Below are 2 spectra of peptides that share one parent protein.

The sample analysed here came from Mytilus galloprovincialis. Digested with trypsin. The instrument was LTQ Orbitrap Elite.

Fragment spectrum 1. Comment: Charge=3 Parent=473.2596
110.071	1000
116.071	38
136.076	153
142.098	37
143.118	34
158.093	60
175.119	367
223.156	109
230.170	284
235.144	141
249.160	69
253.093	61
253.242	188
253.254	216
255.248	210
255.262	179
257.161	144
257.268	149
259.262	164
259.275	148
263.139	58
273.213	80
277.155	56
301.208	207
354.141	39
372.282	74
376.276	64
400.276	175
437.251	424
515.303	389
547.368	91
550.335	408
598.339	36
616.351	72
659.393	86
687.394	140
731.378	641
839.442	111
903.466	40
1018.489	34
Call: [TMT6plex]-AVDTDHIYVR
Probability correct: 99%
Identified fragments:
110.071	1000 H immonium
116.071	38 ?
136.076	153 Y immonium
142.098	37 ?
143.118	34 ?
158.093	60 y1-NH3
175.119	367 y1
223.156	109 ?
230.170	284 intact tag
235.144	141 int YV-CO
249.160	69 int IY-CO
253.093	61 int DH
253.242	188 ?
253.254	216 ?
255.248	210 ?
255.262	179 ?
257.161	144 y2-NH3
257.268	149 ?
259.262	164 ?
259.275	148 ?
263.139	58 int YV
273.213	80 a1
277.155	56 int IY
301.208	207 b1
354.141	39 int TDH
372.282	74 a2
376.276	64 ?
400.276	175 b2
437.251	424 y3
515.303	389 b3
547.368	91 ?
550.335	408 y4
598.339	36 b4-H2O
616.351	72 b4
659.393	86 ?
687.394	140 y5
731.378	641 b5
839.442	111 ?
903.466	40 y7
1018.489	34 y8

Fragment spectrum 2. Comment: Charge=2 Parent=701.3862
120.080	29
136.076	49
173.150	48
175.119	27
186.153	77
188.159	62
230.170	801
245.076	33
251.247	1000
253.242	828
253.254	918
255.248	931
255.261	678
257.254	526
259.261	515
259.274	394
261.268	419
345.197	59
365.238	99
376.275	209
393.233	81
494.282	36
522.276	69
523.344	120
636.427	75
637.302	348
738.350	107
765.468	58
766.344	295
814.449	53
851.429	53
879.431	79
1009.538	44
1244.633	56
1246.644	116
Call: [TMT6plex]-YEDELFK[TMT6plex]
Probability correct: 99%
Identified fragments:
120.080	29 F immonium
136.076	49 Y immonium
173.150	48 ?
175.119	27 ?
186.153	77 ?
188.159	62 ?
230.170	801 intact tag
245.076	33 ?
251.247	1000 ?
253.242	828 ?
253.254	918 ?
255.248	931 ?
255.261	678 ?
257.254	526 ?
259.261	515 ?
259.274	394 ?
261.268	419 ?
345.197	59 ?
365.238	99 a1
376.275	209 y1
393.233	81 b1
494.282	36 a2
522.276	69 b2
523.344	120 y2
636.427	75 y3
637.302	348 b3
738.350	107 a4
765.468	58 y4
766.344	295 b4
814.449	53 ?
851.429	53 a5
879.431	79 b5
1009.538	44 y6
1244.633	56 ?
1246.644	116 ?

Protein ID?
Uncharacterized protein (MGAL_10B076943, A0A8B6DNQ8).